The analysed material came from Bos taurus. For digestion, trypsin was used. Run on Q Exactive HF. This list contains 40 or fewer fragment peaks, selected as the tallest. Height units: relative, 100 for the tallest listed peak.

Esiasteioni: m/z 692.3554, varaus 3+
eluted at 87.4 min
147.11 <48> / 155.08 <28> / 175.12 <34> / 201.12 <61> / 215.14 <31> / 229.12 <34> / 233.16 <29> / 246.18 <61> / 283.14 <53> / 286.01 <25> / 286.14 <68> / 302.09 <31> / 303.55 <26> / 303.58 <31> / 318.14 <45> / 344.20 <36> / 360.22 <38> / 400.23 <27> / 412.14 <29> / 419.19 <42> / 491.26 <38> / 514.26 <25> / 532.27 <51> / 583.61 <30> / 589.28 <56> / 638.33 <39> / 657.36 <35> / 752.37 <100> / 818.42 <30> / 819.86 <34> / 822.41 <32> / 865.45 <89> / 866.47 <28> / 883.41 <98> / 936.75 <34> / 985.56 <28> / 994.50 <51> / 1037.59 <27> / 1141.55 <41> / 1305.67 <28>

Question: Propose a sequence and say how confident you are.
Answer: TSFTLIGDVFELNFMNVK
Confidence in the match: almost certain

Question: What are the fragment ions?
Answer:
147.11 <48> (y1) / 155.08 <28> (?) / 175.12 <34> (?) / 201.12 <61> (?) / 215.14 <31> (TL internal) / 229.12 <34> (?) / 233.16 <29> (?) / 246.18 <61> (y2) / 283.14 <53> (?) / 286.01 <25> (?) / 286.14 <68> (IGD internal) / 302.09 <31> (?) / 303.55 <26> (?) / 303.58 <31> (?) / 318.14 <45> (b3-H2O) / 344.20 <36> (?) / 360.22 <38> (y3) / 400.23 <27> (?) / 412.14 <29> (?) / 419.19 <42> (b4-H2O) / 491.26 <38> (y4) / 514.26 <25> (?) / 532.27 <51> (b5-H2O) / 583.61 <30> (?) / 589.28 <56> (?) / 638.33 <39> (y5) / 657.36 <35> (?) / 752.37 <100> (y6) / 818.42 <30> (?) / 819.86 <34> (?) / 822.41 <32> (?) / 865.45 <89> (y7) / 866.47 <28> (?) / 883.41 <98> (?) / 936.75 <34> (?) / 985.56 <28> (?) / 994.50 <51> (y8) / 1037.59 <27> (?) / 1141.55 <41> (y9) / 1305.67 <28> (b12-H2O)